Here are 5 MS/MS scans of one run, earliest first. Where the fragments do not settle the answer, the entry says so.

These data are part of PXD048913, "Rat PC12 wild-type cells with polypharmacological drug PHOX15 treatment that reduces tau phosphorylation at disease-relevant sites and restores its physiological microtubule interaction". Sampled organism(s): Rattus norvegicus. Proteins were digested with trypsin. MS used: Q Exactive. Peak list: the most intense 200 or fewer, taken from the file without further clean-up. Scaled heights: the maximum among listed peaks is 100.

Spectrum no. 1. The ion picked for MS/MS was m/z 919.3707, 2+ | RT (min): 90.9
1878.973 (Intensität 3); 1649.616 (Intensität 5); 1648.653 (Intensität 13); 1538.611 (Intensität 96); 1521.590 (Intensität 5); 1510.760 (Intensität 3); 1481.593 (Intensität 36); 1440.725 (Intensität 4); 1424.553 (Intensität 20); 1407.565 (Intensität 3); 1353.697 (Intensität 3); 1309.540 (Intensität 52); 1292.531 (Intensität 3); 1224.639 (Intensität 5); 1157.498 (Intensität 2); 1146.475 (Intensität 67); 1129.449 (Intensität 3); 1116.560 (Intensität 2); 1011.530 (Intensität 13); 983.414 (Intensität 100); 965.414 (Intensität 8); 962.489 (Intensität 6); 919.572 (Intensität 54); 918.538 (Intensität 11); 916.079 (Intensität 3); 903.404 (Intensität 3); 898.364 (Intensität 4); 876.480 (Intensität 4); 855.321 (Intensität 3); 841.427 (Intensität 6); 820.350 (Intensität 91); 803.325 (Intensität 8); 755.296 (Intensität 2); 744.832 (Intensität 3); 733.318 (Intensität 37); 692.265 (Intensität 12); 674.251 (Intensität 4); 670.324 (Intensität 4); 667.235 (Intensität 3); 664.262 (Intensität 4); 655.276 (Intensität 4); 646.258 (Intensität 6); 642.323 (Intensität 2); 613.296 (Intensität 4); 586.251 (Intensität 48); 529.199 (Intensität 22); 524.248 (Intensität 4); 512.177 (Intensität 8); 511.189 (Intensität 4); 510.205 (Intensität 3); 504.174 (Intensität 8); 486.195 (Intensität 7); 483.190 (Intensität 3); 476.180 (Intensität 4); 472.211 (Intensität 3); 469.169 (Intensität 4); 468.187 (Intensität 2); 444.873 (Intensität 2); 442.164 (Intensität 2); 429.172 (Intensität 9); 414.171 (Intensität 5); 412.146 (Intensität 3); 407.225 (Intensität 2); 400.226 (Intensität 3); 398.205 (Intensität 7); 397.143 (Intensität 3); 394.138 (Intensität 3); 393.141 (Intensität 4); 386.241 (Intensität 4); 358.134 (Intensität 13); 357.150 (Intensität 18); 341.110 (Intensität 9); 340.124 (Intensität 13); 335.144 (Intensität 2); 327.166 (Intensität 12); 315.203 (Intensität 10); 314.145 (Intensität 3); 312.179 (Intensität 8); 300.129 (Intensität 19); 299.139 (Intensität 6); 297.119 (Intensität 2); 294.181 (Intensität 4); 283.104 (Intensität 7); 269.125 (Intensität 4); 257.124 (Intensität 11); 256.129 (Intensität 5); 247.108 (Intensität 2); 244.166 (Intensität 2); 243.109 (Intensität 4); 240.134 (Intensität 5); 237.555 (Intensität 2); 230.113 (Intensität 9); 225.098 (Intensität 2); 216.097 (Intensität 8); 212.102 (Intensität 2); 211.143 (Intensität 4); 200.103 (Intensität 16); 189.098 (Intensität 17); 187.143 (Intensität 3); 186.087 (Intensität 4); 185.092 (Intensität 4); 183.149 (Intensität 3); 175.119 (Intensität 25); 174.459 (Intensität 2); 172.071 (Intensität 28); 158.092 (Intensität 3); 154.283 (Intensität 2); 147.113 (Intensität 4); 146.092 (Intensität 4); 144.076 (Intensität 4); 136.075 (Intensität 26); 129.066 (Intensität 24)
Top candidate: (+43.01)-GAQGGDYYYSFGGC(+57.02)HR
Posterior probability: 0.80
Peak labels: 175.119 y1 +R | 312.179 y2 +H | 472.211 y3 +C(+57.02) | 586.251 y5 +GG | 733.318 y6 +F | 820.350 y7 +S | 983.414 y8 +Y | 1146.475 y9 +Y | 1309.540 y10 +Y | 655.276 y10^2 | 1424.553 y11 +D | 1481.593 y12 +G | 1538.611 y13 +G | 172.071 b2 +(+43.01)-GA | 300.129 b3 +Q | 357.150 b4 +G | 414.171 b5 +G | 529.199 b6 +D | 692.265 b7 +Y | 855.321 b8 +Y | 158.092 y1-17 | 803.325 y7-17 | 965.414 y8-18 | 1129.449 y9-17 | 1292.531 y10-17 | 646.258 y10-18^2 | 1521.590 y13-17 | 1648.653 y14-18 | 283.104 b3-17 | 340.124 b4-17 | 397.143 b5-17 | 511.189 b6-18 | 512.177 b6-17 | 674.251 b7-18 | 144.076 a2 | 186.087 internal-QG | 200.103 internal-AQ | 243.109 internal-QGG | 257.124 internal-AQG | 314.145 internal-AQGG | 358.134 internal-QGGD | 393.141 internal-GGDY | 136.075 imm(Y)

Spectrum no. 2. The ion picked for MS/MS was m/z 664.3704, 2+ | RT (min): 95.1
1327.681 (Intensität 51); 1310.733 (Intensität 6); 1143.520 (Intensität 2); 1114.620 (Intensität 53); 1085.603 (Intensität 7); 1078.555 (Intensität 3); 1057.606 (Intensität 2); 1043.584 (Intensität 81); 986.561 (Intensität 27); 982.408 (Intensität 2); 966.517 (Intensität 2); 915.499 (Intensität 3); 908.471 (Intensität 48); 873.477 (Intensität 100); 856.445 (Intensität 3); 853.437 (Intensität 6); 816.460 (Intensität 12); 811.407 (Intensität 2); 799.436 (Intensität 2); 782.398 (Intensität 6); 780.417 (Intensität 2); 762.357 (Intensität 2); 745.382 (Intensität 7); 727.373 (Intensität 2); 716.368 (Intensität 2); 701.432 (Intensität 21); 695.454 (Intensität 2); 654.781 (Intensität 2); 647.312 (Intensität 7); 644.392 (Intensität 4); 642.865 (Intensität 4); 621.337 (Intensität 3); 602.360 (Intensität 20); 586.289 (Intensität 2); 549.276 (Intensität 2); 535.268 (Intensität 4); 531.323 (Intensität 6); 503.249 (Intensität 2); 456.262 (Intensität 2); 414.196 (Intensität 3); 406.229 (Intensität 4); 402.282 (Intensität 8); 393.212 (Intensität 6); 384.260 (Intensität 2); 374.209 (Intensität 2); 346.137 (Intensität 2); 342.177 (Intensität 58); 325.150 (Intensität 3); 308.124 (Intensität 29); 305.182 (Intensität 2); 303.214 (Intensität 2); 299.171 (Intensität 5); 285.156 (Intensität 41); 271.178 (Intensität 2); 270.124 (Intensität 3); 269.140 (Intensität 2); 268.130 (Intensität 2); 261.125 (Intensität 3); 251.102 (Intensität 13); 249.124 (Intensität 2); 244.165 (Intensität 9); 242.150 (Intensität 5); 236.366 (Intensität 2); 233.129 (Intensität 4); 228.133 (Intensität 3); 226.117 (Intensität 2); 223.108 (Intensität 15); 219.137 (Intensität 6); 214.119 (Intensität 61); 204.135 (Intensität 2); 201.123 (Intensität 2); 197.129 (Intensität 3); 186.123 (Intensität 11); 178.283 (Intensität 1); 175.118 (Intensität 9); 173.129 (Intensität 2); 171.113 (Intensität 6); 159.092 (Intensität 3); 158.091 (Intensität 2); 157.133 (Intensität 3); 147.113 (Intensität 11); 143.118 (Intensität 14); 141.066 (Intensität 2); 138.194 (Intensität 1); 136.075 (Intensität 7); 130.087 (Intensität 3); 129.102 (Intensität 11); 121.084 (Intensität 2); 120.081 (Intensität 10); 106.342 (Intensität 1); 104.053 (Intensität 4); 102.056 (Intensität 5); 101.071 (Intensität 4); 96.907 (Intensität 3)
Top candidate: (+43.01)-GIAGLGDVAEVRK
Posterior probability: 0.85
Peak labels: 147.113 y1 +K | 303.214 y2 +R | 402.282 y3 +V | 531.323 y4 +E | 602.360 y5 +A | 701.432 y6 +V | 816.460 y7 +D | 873.477 y8 +G | 986.561 y9 +L | 1043.584 y10 +G | 1114.620 y11 +A | 214.119 b2 +(+43.01)-GI | 285.156 b3 +A | 342.177 b4 +G | 129.102 y1-18 | 130.087 y1-17 | 799.436 y7-17 | 856.445 y8-17 | 186.123 a2 | 143.118 internal-GL-28 | 171.113 internal-GL | 228.133 internal-GLG | 242.150 internal-IAG | 299.171 internal-AGLG | 102.056 imm(E)

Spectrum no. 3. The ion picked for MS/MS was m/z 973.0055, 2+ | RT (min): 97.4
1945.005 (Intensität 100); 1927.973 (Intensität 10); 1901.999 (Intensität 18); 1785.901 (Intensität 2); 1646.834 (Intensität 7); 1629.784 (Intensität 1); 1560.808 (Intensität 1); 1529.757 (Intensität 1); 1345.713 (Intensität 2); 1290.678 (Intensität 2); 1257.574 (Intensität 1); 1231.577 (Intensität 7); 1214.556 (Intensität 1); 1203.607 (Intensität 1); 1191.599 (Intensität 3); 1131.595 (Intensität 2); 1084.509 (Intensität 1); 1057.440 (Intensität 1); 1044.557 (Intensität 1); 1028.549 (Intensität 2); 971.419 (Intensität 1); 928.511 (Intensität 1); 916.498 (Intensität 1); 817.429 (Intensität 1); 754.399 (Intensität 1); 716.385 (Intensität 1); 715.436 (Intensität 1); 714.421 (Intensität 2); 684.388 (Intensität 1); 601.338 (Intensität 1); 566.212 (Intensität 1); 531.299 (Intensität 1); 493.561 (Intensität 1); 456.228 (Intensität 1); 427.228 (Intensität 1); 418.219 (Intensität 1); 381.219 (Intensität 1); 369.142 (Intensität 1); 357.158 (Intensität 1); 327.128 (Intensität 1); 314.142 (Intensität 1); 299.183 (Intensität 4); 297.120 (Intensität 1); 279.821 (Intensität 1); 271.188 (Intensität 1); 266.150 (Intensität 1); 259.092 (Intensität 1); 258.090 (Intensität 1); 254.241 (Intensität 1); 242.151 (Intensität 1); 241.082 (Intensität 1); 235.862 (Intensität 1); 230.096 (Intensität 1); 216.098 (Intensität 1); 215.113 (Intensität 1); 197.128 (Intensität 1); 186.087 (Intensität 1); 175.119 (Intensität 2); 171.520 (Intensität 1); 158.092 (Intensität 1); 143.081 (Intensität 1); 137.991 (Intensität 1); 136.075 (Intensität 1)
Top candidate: (+43.01)-VRPC(+57.02)VVYGGAEIGQQIR
Posterior probability: 0.40
Peak labels: 175.119 y1 +R | 601.338 y5 | 714.421 y6 +I | 1028.549 y10 | 1191.599 y11 +Y | 1290.678 y12 +V | 1646.834 y15 +PC(+57.02)V | 143.081 b1 +(+43.01)-V | 299.183 b2 +R | 754.399 b6 | 1231.577 b11 | 1529.757 b14 +IGQ | 158.092 y1-17 | 1629.784 y15-17 | 1785.901 y16-17 | 1214.556 b11-17 | 271.188 a2 | 1945.005 prec | 136.075 imm(Y)

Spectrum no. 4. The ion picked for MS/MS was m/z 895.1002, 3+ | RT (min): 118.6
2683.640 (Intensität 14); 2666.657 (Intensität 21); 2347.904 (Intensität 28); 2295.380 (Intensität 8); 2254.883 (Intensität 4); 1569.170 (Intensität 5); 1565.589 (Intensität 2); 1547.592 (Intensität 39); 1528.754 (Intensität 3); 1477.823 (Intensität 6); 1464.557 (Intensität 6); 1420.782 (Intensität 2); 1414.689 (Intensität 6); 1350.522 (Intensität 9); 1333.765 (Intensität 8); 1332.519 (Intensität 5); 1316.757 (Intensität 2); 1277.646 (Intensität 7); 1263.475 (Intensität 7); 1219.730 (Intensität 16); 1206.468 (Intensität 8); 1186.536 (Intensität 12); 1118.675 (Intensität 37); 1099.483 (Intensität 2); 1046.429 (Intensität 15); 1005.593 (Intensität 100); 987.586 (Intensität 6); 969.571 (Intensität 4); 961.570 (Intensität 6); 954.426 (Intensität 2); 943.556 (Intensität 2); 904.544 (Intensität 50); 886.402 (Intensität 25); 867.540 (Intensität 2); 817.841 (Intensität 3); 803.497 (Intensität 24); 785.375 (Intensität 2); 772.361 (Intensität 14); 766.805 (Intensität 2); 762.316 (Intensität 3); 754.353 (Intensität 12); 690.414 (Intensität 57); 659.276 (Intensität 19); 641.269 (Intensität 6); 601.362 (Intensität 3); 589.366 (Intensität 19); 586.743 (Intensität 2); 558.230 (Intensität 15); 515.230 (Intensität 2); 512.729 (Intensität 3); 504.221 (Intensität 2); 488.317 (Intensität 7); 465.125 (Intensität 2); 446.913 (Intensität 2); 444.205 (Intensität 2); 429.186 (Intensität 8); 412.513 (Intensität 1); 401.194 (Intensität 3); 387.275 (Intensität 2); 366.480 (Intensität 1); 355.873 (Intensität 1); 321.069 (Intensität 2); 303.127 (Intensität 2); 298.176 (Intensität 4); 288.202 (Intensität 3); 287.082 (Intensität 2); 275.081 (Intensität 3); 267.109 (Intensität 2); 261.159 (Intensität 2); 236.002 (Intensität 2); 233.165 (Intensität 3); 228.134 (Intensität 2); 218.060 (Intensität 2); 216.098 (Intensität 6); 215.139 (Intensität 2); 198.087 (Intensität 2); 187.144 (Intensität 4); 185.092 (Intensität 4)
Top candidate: (+43.01)-TFHETLNC(+57.02)C(+57.02)GSNTLTTLTTTVLR
Posterior probability: 0.85
Peak labels: 288.202 y2 +LR | 387.275 y3 +V | 488.317 y4 +T | 589.366 y5 +T | 690.414 y6 +T | 803.497 y7 +L | 904.544 y8 +T | 1005.593 y9 +T | 1118.675 y10 +L | 1219.730 y11 +T | 1333.765 y12 +N | 1420.782 y13 +S | 1477.823 y14 +G | 429.186 b3 +(+43.01)-TFH | 558.230 b4 +E | 659.276 b5 +T | 772.361 b6 +L | 886.402 b7 +N | 1046.429 b8 +C(+57.02) | 1206.468 b9 +C(+57.02) | 1263.475 b10 +G | 1350.522 b11 +S | 1464.557 b12 +N | 1565.589 b13 +T | 987.586 y9-18 | 601.362 y11-18^2 | 641.269 b5-18 | 754.353 b6-18 | 1332.519 b11-18 | 1547.592 b13-18 | 401.194 a3 | 187.144 internal-TL-28 | 198.087 internal-NT-18 | 215.139 internal-TL | 216.098 internal-NT | 218.060 internal-C(+57.02)G | 228.134 internal-LN | 267.109 internal-HE | 275.081 internal-NC(+57.02) | 303.127 internal-SNT | 321.069 internal-C(+57.02)C(+57.02)

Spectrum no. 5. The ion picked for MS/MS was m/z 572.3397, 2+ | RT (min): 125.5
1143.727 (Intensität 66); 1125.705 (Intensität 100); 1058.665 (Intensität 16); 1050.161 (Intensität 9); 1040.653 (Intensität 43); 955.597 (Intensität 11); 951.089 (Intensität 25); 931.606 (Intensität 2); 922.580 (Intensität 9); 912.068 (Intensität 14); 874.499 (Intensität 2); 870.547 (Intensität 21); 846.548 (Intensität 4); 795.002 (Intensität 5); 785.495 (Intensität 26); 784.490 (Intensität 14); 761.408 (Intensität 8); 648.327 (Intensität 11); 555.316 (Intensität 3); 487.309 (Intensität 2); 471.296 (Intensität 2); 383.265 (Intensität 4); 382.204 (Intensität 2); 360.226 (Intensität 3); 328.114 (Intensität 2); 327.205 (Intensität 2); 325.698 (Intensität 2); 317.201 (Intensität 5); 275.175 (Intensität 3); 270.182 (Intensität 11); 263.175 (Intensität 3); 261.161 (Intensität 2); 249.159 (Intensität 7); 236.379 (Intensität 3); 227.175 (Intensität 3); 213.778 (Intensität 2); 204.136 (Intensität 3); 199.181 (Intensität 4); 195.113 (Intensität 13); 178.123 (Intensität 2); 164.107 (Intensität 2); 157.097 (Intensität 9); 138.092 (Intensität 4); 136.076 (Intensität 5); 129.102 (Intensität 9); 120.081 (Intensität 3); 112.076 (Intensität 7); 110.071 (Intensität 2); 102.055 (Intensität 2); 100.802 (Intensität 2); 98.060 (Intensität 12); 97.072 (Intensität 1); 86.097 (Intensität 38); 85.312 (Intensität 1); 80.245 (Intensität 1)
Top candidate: (+43.01)-ILIIGNSSVGK
Posterior probability: 0.20
Could also be: (+43.01)-LLIIGNSSVGK 0.20; (+43.01)-LLLIGNSSVGK 0.20
Peak labels (first sequence): 204.136 y2 +GK | 648.327 y7 | 761.408 y8 +I | 874.499 y9 +I | 157.097 b1 +(+43.01)-I | 270.182 b2 +L | 383.265 b3 +I | 129.102 a1 | 86.097 imm(L/I)